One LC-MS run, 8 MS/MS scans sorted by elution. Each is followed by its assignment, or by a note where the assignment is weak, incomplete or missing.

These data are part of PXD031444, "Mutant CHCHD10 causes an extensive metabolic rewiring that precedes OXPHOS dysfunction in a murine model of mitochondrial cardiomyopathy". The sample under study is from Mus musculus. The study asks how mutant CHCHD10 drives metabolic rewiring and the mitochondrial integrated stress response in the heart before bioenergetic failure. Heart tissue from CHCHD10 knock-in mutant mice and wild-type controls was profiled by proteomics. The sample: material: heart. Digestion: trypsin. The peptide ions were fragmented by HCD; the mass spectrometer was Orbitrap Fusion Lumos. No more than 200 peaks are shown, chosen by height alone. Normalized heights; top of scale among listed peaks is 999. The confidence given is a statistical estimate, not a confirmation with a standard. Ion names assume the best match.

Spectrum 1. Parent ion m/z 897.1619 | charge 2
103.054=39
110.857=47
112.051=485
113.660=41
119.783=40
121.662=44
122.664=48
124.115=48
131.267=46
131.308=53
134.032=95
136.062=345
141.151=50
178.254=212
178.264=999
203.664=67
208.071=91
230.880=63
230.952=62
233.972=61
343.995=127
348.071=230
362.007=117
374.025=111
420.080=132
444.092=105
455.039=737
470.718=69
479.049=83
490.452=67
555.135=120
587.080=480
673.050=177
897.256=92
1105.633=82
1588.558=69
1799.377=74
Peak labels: none
Proposed sequence: no confident match

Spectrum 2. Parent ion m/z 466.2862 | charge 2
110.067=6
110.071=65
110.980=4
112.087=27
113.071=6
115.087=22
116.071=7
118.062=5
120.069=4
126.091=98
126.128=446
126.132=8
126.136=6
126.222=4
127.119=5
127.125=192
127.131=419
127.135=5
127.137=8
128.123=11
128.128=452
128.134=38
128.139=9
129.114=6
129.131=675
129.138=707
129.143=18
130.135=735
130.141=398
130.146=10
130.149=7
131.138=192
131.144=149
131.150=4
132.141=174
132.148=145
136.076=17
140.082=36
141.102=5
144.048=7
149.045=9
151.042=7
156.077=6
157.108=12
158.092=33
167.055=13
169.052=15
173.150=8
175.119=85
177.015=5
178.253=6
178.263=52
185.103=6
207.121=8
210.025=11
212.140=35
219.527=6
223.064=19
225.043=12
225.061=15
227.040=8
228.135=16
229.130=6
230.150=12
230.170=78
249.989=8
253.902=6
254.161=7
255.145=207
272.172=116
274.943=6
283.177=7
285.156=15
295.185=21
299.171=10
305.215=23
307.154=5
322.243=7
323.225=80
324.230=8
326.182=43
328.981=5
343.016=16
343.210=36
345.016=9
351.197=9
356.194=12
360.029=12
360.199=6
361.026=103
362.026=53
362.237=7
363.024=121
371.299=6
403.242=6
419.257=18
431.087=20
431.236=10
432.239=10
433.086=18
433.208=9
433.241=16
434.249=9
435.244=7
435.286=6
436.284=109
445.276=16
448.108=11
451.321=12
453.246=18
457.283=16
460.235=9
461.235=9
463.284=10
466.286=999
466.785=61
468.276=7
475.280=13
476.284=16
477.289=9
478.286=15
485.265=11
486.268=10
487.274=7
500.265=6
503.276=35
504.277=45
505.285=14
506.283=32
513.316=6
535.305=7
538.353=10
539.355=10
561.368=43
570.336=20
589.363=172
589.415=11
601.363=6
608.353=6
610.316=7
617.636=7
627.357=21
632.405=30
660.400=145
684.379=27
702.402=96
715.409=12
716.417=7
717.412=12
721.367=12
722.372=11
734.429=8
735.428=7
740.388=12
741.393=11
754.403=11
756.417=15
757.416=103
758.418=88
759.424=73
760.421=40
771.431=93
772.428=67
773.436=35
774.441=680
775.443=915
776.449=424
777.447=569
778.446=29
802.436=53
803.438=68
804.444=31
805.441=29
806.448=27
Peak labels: 112.09 [immonium R-NH3], 126.13 [tag reporter], 126.13 [tag reporter], 126.14 [tag reporter], 127.12 [tag reporter], 127.13 [tag reporter], 127.13 [tag reporter], 127.14 [tag reporter], 127.14 [tag reporter], 128.12 [tag reporter], 128.13 [tag reporter], 128.13 [tag reporter], 128.14 [tag reporter], 129.11 [immonium R], 129.13 [tag reporter], 129.14 [tag reporter], 129.14 [tag reporter], 130.14 [tag reporter], 130.14 [tag reporter], 130.15 [tag reporter], 131.14 [tag reporter], 131.14 [tag reporter], 131.15 [tag reporter], 132.14 [tag reporter], 132.15 [tag reporter], 157.11 [y1-H2O], 158.09 [y1-NH3], 175.12 [y1], 254.16 [y2-H2O], 255.15 [y2-NH3], 272.17 [y2], 305.22 [whole tag], 326.18 [y3-NH3], 343.21 [y3], 362.24 [b1], 419.26 [b2], 457.28 [parent-H2O^2+], 466.29 [parent^2+], 466.79 [parent^2+ iso1], 476.28 [b3], 477.29 [b3 iso1], 513.32 [y5], 561.37 [a4], 570.34 [y6], 589.36 [b4], 632.41 [a5], 660.40 [b5]
Proposed sequence: [+304.2071]-GGGIAPR [about even]; alternatively [+304.2071]-GGLGAPR [less likely]
Different peptides fit this precursor.

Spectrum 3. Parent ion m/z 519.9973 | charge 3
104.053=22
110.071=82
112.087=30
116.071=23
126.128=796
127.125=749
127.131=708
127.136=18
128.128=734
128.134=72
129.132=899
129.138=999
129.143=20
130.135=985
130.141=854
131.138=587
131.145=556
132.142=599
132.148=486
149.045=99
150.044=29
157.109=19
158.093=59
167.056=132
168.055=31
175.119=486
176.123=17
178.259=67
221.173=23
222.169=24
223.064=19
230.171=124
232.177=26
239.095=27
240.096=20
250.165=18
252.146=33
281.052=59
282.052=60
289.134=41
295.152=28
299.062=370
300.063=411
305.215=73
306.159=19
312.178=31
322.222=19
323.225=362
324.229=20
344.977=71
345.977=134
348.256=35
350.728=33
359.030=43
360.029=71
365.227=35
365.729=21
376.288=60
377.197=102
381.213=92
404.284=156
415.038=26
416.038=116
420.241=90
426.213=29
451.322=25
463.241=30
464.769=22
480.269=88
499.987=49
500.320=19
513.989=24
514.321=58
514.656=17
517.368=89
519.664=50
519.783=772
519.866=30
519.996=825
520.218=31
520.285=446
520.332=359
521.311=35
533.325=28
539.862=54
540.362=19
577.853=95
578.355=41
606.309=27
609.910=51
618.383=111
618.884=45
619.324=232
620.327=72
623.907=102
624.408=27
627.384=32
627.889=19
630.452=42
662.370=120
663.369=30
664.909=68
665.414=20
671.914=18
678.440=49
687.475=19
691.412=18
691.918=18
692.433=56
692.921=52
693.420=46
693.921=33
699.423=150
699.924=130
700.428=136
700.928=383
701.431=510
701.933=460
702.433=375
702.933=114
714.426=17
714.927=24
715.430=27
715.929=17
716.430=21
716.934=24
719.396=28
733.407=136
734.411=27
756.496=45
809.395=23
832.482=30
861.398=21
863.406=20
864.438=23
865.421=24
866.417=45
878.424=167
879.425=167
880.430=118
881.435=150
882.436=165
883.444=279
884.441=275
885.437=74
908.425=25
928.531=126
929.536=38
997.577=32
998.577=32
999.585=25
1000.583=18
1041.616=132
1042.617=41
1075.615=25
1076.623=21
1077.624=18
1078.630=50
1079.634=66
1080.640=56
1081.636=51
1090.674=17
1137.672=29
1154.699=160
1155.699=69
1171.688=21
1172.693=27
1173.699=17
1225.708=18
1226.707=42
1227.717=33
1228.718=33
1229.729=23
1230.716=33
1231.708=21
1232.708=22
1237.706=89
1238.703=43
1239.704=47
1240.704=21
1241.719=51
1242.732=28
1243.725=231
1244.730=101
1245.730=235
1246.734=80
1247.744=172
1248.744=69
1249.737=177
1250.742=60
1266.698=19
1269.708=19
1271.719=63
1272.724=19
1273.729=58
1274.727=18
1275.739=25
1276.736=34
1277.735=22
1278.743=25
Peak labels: none
Proposed sequence: not identified

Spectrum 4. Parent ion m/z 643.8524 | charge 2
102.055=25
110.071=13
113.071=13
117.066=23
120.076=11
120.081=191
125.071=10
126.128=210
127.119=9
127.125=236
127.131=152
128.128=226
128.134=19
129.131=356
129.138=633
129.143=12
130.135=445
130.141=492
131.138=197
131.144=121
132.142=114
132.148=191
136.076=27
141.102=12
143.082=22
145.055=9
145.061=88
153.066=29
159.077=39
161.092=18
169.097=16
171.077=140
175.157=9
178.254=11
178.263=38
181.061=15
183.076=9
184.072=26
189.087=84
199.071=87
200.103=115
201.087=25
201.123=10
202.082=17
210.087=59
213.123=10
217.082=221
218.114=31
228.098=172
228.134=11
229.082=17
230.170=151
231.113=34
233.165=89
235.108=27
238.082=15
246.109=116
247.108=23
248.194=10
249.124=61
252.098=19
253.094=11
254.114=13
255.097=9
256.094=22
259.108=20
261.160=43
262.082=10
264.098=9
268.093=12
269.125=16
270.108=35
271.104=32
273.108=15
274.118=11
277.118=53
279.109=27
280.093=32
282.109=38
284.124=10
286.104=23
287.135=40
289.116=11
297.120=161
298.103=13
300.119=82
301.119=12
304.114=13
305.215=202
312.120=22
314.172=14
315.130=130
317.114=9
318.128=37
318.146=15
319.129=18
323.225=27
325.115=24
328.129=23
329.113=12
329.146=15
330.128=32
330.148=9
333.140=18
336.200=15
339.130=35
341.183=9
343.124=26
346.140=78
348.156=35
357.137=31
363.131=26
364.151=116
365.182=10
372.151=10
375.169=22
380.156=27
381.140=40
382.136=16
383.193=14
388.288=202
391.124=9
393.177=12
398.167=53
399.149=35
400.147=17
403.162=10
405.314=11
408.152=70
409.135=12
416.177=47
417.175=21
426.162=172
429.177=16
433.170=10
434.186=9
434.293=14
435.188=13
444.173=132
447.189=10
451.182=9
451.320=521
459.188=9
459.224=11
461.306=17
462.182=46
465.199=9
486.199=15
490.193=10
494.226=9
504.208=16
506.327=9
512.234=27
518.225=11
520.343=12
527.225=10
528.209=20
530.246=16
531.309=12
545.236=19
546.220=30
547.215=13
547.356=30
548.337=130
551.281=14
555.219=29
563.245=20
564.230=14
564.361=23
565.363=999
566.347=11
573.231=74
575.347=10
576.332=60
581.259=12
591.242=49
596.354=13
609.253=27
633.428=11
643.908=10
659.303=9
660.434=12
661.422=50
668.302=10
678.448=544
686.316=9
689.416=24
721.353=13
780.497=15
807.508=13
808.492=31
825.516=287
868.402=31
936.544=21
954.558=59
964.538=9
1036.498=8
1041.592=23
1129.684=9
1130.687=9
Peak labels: none
Proposed sequence: no peptide assigned

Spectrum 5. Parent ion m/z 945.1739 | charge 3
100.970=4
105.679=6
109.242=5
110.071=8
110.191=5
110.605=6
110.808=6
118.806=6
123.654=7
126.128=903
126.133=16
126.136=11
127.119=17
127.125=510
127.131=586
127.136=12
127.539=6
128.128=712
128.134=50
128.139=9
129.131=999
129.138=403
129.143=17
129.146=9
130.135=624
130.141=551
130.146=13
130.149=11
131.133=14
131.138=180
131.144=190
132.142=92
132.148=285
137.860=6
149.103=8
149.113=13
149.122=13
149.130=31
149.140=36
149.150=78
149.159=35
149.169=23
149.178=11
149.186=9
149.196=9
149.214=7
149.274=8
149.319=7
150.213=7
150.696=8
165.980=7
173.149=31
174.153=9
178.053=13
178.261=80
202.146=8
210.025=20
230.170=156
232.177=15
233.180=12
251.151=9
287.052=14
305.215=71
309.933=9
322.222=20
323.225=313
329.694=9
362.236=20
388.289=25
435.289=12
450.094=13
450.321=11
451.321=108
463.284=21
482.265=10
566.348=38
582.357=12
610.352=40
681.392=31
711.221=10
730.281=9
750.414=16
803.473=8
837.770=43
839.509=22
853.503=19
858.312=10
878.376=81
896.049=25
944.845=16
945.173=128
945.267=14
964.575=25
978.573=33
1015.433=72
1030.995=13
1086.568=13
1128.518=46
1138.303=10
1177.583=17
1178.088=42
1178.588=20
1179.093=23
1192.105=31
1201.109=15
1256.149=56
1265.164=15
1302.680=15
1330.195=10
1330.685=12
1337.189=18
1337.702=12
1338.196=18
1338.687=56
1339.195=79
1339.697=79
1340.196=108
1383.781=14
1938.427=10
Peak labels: none
Proposed sequence: no peptide assigned

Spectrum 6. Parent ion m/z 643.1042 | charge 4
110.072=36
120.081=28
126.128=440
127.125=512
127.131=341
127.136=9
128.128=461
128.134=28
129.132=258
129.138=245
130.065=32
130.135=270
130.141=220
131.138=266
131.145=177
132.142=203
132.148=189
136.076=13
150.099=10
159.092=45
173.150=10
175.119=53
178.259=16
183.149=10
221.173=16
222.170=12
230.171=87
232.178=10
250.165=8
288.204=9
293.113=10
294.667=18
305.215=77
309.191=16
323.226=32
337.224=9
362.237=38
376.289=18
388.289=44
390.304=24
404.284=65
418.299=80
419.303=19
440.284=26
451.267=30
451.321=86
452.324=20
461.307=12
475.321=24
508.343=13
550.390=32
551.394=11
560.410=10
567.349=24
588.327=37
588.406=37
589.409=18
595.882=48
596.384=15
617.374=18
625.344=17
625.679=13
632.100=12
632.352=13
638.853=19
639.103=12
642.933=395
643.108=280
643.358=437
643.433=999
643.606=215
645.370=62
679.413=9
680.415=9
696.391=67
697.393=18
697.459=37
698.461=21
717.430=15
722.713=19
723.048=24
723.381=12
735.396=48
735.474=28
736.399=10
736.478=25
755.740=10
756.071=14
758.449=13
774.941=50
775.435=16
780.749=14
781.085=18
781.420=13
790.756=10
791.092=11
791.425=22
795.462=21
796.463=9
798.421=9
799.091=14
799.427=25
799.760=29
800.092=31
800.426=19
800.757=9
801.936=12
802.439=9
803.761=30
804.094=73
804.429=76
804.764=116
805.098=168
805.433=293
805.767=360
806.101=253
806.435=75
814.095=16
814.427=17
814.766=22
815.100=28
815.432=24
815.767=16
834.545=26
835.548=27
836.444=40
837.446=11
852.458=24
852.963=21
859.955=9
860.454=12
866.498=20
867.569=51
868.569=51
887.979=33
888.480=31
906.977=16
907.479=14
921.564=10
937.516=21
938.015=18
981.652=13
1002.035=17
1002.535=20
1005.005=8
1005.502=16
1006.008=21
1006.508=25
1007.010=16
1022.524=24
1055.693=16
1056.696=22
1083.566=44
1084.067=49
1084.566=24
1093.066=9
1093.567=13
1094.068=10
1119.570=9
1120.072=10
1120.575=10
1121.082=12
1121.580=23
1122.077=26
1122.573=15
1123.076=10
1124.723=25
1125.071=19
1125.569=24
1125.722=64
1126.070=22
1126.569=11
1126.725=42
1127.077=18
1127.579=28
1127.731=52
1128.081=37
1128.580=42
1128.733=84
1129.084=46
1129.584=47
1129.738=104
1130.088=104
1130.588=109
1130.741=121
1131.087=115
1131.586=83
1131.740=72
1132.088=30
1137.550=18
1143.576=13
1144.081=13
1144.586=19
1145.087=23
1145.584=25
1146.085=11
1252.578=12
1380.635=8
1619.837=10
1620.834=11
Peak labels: none
Proposed sequence: none found
Several fragments fit a peptide of similar m/z: [+304.2071]-GPWLK[+304.2071]QDDWTFHYLR [z=4] - 175.12 [y1], 288.20 [y2], 451.27 [y3], 588.33 [y4], 645.37 [b3], 735.40 [y5], 758.45 [b4], 836.44 [y6], 1022.52 [y7], 1137.55 [y8], 1252.58 [y9], 1380.64 [y10]

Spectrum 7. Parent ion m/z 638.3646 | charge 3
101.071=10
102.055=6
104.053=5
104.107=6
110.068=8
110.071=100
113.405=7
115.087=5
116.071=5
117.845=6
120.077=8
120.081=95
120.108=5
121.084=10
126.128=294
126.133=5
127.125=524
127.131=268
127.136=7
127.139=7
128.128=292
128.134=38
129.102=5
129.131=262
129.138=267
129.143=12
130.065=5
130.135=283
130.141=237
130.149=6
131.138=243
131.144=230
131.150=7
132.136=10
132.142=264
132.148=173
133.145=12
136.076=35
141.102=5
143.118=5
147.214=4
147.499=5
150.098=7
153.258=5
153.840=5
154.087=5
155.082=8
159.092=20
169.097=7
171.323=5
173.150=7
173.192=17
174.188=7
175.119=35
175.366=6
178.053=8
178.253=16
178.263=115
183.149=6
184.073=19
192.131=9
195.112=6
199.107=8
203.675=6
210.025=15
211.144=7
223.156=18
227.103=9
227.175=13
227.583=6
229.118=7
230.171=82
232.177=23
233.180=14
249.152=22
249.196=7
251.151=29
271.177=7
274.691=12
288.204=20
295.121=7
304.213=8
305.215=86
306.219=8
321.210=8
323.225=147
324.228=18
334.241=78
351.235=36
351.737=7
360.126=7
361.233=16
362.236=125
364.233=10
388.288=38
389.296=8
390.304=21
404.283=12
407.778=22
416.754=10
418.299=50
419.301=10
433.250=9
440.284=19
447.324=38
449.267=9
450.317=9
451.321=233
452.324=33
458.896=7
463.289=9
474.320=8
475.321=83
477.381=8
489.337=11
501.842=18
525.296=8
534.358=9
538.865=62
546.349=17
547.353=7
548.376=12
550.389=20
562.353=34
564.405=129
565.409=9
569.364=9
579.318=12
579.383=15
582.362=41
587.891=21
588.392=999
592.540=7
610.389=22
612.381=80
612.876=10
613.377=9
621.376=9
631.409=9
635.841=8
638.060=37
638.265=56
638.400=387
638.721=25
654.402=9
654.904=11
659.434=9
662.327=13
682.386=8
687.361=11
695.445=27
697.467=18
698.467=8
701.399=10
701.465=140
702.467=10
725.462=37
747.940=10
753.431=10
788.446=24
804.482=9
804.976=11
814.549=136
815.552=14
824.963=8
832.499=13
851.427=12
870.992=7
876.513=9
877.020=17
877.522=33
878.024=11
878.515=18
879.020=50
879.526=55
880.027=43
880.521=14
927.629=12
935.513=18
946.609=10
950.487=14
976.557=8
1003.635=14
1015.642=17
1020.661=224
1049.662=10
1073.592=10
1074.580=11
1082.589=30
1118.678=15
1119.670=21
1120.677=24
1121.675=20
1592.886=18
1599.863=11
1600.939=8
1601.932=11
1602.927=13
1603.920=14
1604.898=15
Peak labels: none
Proposed sequence: no peptide assigned

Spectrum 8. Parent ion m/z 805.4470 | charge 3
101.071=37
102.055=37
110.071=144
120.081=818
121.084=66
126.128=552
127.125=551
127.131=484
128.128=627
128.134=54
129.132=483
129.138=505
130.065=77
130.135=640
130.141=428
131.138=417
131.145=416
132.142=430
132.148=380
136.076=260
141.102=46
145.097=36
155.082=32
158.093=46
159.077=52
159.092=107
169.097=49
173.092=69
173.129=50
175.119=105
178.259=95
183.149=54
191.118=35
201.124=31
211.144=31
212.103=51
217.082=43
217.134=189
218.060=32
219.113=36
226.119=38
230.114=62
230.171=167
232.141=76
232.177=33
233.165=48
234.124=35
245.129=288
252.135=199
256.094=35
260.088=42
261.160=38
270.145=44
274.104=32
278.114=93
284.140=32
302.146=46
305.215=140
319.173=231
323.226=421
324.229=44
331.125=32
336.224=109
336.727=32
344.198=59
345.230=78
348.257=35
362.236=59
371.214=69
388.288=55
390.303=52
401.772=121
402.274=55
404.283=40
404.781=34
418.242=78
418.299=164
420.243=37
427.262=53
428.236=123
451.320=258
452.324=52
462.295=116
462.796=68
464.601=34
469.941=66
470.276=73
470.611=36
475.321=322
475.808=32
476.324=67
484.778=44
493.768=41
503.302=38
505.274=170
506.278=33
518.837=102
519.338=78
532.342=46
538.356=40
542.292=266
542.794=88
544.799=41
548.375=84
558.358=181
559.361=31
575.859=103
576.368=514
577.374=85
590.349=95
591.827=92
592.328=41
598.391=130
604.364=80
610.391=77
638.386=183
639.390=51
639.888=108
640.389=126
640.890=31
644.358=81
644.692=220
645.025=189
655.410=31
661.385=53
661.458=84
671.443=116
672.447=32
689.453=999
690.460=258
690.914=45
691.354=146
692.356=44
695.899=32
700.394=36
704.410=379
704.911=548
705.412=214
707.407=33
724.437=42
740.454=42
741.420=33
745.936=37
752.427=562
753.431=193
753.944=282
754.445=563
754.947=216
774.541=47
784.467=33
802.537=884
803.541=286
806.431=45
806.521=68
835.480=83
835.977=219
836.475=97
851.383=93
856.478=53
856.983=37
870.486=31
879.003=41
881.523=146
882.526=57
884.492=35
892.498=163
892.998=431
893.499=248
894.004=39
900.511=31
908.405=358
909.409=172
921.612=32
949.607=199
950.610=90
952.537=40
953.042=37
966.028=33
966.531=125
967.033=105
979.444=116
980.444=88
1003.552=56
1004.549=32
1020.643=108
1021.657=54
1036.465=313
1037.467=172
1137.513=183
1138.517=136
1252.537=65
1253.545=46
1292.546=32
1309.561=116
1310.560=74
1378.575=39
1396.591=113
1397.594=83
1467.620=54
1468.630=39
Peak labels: none
Proposed sequence: no reliable match
Several fragments fit a peptide of similar m/z: [+304.2071]-GLTLLFASGDTGAGC[+57.0215]WSVSGR [z=3] - 175.12 [y1], 232.14 [y2], 319.17 [y3], 418.24 [y4], 475.32 [b2], 505.27 [y5], 576.37 [b3], 689.45 [b4], 691.35 [y6], 802.54 [b5], 851.38 [y7], 908.41 [y8], 949.61 [b6], 979.44 [y9], 1020.64 [b7], 1036.47 [y10], 1137.51 [y11], 1252.54 [y12], 1309.56 [y13], 1396.59 [y14], 1467.62 [y15]